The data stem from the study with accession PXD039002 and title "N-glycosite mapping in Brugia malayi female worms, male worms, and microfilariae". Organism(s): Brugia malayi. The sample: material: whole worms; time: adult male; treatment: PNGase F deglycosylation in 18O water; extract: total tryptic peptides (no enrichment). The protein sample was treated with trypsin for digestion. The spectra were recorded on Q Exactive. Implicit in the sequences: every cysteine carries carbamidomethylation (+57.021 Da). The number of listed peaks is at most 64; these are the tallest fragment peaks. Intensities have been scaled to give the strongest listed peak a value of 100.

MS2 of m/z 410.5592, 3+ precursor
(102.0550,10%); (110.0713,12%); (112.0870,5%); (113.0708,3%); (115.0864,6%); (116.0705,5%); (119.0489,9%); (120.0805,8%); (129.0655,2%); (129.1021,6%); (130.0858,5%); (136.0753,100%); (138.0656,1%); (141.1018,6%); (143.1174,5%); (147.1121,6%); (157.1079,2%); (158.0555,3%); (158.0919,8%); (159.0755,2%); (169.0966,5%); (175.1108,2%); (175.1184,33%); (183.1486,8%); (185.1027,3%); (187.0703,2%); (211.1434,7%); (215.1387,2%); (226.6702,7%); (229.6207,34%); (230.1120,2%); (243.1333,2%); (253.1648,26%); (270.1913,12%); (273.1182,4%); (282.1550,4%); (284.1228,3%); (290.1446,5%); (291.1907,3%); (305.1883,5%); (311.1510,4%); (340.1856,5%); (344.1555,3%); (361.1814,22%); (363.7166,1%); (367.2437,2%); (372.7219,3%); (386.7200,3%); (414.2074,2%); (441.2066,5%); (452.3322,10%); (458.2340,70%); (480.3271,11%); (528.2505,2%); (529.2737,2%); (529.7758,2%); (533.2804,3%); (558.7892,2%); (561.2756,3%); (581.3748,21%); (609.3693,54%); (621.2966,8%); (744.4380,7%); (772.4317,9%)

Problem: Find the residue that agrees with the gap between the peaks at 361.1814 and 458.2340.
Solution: The gap equals 97.0526 and corresponds to proline (P), which has a residue mass of 97.0528.

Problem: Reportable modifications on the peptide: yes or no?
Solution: No, none.

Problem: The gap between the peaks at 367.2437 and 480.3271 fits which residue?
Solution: The gap comes to 113.0834. The residue that fits is leucine or isoleucine (L/I), residue mass 113.0841.

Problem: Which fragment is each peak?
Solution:
  136.0753 imm Y
  458.2340 y4
  609.3693 b5
  229.6207 y4(2+)
  175.1184 y1
  253.1648 b2-NH3
  361.1814 y3
  581.3748 a5
  270.1913 b2
  480.3271 b4
  102.0550 imm E
  452.3322 a4
  772.4317 b6
  158.0919 y1-NH3
  621.2966 y5
  183.1486 int(PL-CO)
  211.1434 int(PL)
  744.4380 a6
  141.1018 int(PA-CO)
  290.1446 y2
  112.0870 imm R-NH3
  169.0966 int(PA)
  340.1856 int(PLE)
  305.1883 b5(2+)
  441.2066 y4-NH3
  273.1182 y2-NH3
  311.1510 y5(2+)
  386.7200 b6(2+)
  344.1555 y3-NH3
  284.1228 int(PAD)
  187.0703 int(AD)
  157.1079 y1-H2O
  367.2437 b3
  558.7892 y9(2+)
  243.1333 int(LE)
  159.0755 int(AD-CO)
  215.1387 int(LE-CO)

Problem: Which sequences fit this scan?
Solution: IRPLEYPADR (confidence 0.99)

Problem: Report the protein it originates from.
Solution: Prion-like-, putative (Bma-ketn-1, A0A4E9FQM8), residues 1386 to 1395.

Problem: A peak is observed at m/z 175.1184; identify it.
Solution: The peak at m/z 175.1184 is assigned to y1, which represents the last residue (R), charge 1+.

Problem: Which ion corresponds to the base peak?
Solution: It is imm Y at m/z 136.0753: the immonium ion of tyrosine.

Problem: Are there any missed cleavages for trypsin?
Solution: No missed sites.